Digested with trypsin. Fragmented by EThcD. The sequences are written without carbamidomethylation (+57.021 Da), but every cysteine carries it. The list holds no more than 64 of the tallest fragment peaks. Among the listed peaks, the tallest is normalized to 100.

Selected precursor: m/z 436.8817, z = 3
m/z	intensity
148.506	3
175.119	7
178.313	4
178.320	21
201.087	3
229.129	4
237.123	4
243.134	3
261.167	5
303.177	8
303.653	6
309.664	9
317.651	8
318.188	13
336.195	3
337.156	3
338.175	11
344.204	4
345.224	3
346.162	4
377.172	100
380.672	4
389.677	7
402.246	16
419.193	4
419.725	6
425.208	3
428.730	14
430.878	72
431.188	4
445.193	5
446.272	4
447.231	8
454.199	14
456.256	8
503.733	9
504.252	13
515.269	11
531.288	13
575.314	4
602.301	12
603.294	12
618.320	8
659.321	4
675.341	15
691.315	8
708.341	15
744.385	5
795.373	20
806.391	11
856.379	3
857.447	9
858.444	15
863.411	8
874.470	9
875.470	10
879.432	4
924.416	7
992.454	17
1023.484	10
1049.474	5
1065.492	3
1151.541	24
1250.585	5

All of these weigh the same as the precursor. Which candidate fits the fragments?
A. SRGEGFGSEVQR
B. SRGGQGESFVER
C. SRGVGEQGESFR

A = SRGEGFGSEVQR. The b, y, c and z ion matches total 33 for A, 8 for B and 9 for C.

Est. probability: 0.99
Fragment matches: 175.119 [y1] | 303.177 [y2] | 402.246 [y3] | 531.288 [y4] | 618.320 [y5] | 309.664 [y5^2] | 675.341 [y6] | 338.175 [y6^2] | 879.432 [y8] | 1065.492 [y10] | 515.269 [z4] | 602.301 [z5] | 659.321 [z6] | 806.391 [z7] | 863.411 [z8] | 992.454 [z9] | 1049.474 [z10] | 603.294 [z11^2] | 317.651 [b6^2] | 691.315 [b7] | 346.162 [b7^2] | 389.677 [b8^2] | 454.199 [b9^2] | 503.733 [b10^2] | 261.167 [c2] | 318.188 [c3] | 447.231 [c4] | 504.252 [c5] | 708.341 [c7] | 795.373 [c8] | 924.416 [c9] | 1023.484 [c10] | 1151.541 [c11] | 337.156 [b7-H2O^2] | 380.672 [b8-H2O^2] | 445.193 [b9-H2O^2] | 430.878 [prec-H2O^3]